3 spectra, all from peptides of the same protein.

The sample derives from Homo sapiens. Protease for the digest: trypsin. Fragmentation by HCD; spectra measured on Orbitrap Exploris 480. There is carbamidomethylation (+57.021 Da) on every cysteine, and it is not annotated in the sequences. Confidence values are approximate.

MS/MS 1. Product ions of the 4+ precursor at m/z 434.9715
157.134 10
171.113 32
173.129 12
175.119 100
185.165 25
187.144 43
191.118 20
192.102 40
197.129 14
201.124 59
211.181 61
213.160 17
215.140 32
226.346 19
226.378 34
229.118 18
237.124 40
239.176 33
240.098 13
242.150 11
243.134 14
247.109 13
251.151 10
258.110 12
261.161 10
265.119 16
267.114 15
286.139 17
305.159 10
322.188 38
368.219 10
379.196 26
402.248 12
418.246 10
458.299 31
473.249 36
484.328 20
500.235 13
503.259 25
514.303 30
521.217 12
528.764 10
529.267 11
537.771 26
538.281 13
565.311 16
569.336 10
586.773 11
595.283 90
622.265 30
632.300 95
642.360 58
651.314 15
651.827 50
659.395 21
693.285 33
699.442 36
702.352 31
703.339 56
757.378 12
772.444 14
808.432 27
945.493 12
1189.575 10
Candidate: GIYTLN(deam)EHDKYNIR - almost certain, 99%
Identified fragments: b(2) 171.113; y(1) 175.119; y(3) 402.248; y(7)++ 473.249; y(8)-H2O++ 528.764; y(8)-H2O++ 13C 529.267; y(8)++ 537.771; y(4) 565.311; y(9)++ 595.283; y(10)++ 651.827; y(11)++ 702.352; y(6) 808.432; y(7) 945.493

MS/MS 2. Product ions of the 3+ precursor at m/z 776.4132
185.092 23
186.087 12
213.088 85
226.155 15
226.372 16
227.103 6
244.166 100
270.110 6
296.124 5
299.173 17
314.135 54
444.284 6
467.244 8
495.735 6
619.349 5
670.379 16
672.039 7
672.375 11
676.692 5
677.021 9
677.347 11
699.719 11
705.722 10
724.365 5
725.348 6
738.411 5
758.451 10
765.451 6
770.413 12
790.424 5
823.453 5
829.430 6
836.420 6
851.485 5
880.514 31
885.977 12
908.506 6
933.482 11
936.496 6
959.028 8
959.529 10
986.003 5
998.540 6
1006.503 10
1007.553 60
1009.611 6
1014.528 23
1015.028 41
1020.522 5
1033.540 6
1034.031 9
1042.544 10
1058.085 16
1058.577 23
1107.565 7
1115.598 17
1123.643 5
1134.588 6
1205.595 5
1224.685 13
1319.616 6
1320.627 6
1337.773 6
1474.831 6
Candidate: PDTPTNVQHLTDKPLPESIPK - almost certain, 99%
Identified fragments: a(2) 185.092; b(2) 213.088; y(2)-H2O 226.155; PE internal 227.103; y(2) 244.166; b(3)-H2O 296.124; b(3) 314.135; y(4) 444.284; b(9)++ 495.735; y(6) 670.379; y(18)+++ 672.039; y(18)+++ 13C 672.375; y(19)+++ 705.722; b(13)++ 724.365; b(7) 725.348; y(7)-H2O 765.451; p-H2O+++ 770.413; b(15)++ 829.430; y(15)++ 851.485; y(8) 880.514; y(16)++ 908.506; b(17)-H2O++ 933.482; y(17)++ 959.028; y(17)++ 13C 959.529; b(18)++ 986.003; y(18)-H2O++ 998.540; y(18)++ 1007.553; b(19)-H2O++ 1033.540; b(19)-NH3++ 1034.031; b(19)++ 1042.544; y(19)++ 1058.085; y(20)++ 1115.598; y(10) 1123.643; y(11) 1224.685; b(12) 1319.616; b(12) 13C 1320.627; y(12) 1337.773; y(13) 1474.831

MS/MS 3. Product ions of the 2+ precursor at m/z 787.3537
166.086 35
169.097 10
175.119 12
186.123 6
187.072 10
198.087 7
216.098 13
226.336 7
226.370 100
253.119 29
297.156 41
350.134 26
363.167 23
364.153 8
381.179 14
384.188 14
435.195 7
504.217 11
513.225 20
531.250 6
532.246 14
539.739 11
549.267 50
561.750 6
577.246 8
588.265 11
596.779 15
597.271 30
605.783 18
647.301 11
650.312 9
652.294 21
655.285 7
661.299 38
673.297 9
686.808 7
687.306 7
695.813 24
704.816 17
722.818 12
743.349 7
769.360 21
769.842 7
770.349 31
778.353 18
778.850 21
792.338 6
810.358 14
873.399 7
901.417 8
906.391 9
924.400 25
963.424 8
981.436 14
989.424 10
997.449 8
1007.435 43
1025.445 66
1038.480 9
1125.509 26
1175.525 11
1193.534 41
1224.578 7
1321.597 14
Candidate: EGYVSHHNTPAQSF - almost certain, 99%
Identified fragments: y(1) 166.086; PA internal 169.097; b(2) 187.072; NT-H2O internal 198.087; NT internal 216.098; y(2) 253.119; PAQ internal 297.156; b(3) 350.134; y(3)-H2O 363.167; y(3)-NH3 364.153; y(3) 381.179; NTPA internal 384.188; b(9)-H2O++ 504.217; b(9)++ 513.225; y(5)-NH3 532.246; y(5) 549.267; b(10)++ 561.750; b(11)-H2O++ 588.265; b(11)++ 597.271; y(6) 650.312; b(12)-H2O++ 652.294; b(6)-H2O 655.285; b(12)++ 661.299; b(6) 673.297; b(13)-H2O++ 695.813; b(13)++ 704.816; p-H2O++ 778.353; p-NH3++ 778.850; b(7)-H2O 792.338; b(7) 810.358; y(8) 901.417; b(8)-H2O 906.391; b(8) 924.400; a(9) 997.449; b(9)-H2O 1007.435; b(9) 1025.445; y(9) 1038.480; y(10) 1125.509; b(11)-H2O 1175.525; b(11) 1193.534; y(11) 1224.578; b(12) 1321.597

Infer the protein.
Protein FAM83B (FAM83B, Q5T0W9).

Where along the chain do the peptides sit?
GIYTLNEHDKYNIR (341-354), EGYVSHHNTPAQSF (431-444), PDTPTNVQHLTDKPLPESIPK (581-601).

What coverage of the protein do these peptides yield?
Coverage by residue: 49 of 1011 (5%).